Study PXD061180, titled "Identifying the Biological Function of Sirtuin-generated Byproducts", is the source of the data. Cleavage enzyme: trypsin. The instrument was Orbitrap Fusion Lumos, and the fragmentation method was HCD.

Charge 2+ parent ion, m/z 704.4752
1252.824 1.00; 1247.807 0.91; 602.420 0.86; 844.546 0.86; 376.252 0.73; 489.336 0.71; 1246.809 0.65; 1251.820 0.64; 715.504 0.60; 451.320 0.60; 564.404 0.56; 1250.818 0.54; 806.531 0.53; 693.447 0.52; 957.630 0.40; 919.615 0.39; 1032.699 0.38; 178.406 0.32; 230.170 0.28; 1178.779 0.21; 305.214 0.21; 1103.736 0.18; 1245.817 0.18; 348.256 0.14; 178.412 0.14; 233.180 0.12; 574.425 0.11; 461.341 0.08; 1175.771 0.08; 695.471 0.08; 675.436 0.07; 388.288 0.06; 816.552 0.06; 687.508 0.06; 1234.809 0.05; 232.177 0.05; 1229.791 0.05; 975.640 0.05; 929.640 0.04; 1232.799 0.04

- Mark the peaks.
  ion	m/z
tag ion	305.214
a1	348.256
b1	376.252
y1	451.320
a2	461.341
b2	489.336
y2	564.404
a3	574.425
b3	602.420
y3-18	675.436
a4	687.508
y3	693.447
p-18(2+)	695.471
b4	715.504
y4	806.531
a5	816.552
b5	844.546
y5	919.615
a6	929.640
b6	957.630
y6	1032.699

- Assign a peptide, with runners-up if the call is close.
  (tmtpro)-ALLLELK(tmtpro) [confident, 98%]

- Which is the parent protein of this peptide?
  Ubiquitin-conjugating enzyme E2 R1 (CDC34, P49427), residues 12 to 18.